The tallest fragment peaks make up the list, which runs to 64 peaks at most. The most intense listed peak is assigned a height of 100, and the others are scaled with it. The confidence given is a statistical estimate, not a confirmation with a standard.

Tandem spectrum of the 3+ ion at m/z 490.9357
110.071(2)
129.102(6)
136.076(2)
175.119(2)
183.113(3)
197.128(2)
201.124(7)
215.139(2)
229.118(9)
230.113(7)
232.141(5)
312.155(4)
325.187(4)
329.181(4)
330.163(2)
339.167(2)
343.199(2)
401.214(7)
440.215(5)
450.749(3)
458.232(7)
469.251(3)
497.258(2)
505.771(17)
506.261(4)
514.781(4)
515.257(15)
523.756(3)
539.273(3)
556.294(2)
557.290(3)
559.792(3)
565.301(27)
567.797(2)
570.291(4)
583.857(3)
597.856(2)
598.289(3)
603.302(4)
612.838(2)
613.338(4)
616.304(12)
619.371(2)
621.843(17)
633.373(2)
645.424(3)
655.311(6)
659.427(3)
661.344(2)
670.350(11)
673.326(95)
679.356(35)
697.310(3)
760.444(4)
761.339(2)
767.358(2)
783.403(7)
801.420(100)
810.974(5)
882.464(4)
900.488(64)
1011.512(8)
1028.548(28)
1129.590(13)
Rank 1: IDLTQVKGTGPEGR, probability 99%
Calculated monoisotopic mass: 1469.7838 Da
Precursor mass error: +1.0 ppm
Cleavages seen: 12 of 13
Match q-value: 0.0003
Organism: Mus musculus
Observed mass: 1469.785 Da
Peak identities: 801.42 [y8+] | 673.33 [y7+] | 900.49 [y9+] | 679.36 [y13++] | 1028.55 [y10+] | 565.30 [y11++] | 505.77 [y10-H2O++] | 621.84 [y12++] | 515.26 [y5+] | 1129.59 [y11+] | 616.30 [y6+] | 670.35 [y13-H2O++] | 229.12 [b2+] | 1011.51 [y10-NH3+] | 401.21 [y8++] | 201.12 [a2+] | 458.23 [y4+] | 783.40 [y8-H2O+] | 230.11 [internal TQ] | 655.31 [y7-H2O+] | 232.14 [y2+] | 506.26 [y10-NH3++] | 325.19 [internal LTQ-H2O] | 514.78 [y10++] | 329.18 [internal TQV] | 450.75 [y9++] | 598.29 [y6-H2O+] | 612.84 [y12-H2O++] | 343.20 [internal LTQ] | 175.12 [y1+] | 197.13 [internal LT-H2O] | 215.14 [internal LT] | 556.29 [y11-H2O++]

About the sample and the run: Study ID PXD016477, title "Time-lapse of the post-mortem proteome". Species: Mus musculus. Experimental condition: strain: CBB6F1; material: mandible (dentary); genotype: wild type; treatment: post-mortem at 21 °C; time: 24 h post-mortem. Digest: trypsin. Data were collected on Q Exactive.